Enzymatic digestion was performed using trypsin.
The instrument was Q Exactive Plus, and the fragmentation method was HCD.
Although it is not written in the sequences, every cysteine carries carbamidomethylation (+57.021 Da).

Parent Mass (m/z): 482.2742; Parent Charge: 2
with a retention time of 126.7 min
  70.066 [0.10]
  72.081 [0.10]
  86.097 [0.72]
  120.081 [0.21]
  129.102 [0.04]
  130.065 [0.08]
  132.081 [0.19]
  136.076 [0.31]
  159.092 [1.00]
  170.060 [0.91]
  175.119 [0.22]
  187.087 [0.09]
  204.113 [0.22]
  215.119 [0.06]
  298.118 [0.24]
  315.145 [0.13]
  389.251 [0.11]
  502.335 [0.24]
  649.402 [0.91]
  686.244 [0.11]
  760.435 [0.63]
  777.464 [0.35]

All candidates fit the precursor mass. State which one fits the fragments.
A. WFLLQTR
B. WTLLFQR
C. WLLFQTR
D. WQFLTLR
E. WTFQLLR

Candidate D.

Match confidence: 99%
Assignments: 175.119: y1, 389.251: y3, 502.335: y4, 649.402: y5, 777.464: y6, 315.145: b2, 760.435: y6-NH3, 298.118: b2-NH3, 86.097: Imm-L/I, 120.081: Imm-F, 159.092: Imm-W